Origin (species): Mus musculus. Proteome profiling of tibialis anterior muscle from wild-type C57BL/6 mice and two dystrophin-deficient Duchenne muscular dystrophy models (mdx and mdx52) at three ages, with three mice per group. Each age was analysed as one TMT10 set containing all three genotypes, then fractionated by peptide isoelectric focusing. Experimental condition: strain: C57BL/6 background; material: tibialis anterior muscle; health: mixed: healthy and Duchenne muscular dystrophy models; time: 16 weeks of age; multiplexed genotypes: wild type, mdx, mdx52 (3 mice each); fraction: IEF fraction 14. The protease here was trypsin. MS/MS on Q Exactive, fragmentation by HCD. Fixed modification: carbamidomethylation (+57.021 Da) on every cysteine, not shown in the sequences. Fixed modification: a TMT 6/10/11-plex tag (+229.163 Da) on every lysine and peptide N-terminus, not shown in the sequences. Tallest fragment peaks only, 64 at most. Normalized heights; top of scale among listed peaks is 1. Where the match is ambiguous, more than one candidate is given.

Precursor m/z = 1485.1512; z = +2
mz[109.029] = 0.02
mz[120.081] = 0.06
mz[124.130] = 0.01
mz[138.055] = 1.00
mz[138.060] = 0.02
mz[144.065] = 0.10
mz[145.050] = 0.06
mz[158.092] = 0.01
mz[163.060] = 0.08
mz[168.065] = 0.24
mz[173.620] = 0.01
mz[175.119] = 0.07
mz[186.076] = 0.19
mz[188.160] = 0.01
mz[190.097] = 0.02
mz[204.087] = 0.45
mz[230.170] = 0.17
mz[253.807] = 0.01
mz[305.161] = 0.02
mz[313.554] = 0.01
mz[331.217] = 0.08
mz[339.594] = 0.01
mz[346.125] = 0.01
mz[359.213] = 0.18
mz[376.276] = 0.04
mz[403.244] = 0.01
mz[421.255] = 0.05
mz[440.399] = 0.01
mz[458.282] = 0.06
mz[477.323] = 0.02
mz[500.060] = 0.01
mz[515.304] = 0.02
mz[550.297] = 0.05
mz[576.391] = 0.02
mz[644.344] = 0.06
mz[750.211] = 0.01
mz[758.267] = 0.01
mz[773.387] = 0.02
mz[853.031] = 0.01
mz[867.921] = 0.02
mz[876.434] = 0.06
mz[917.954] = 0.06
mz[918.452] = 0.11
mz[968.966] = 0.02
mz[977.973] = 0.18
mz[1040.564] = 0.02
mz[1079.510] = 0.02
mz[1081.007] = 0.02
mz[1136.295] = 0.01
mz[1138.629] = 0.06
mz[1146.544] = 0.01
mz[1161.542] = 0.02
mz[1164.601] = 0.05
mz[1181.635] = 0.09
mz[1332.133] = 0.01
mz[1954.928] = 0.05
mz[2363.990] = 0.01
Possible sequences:
1) EVGEEN(HexNAc2Hex5)VSEEVFR via the M+1 peak	probable
Modified residues: an N-glycan of composition HexNAc2Hex5 on N6; Molecular formula: C118[13C]4H195N20[15N]O63; Theoretical neutral mass: 2967.2805 Da; Protein: Histidine-rich calcium-binding protein (Hrc, Q9WVE4); Precursor neutral mass: 2968.288 Da (M+1 peak)
Identified fragments:
immonium F	120.081
HexNAc fragment	138.055
HexNAc fragment	144.065
y1-17	158.092
HexNAc-2H2O	168.065
y1	175.119
HexNAc-H2O	186.076
HexNAc	204.087
whole tag	230.170
y2-17	305.161
a1	331.217
int. SEE	346.125
b1	359.213
y3-18	403.244
y3	421.255
b2	458.282
b3	515.304
y4	550.297
b4	644.344
b5	773.387
Y0^2	876.434
Y1^2	977.973
Y2^2	1079.510
Y1	1954.928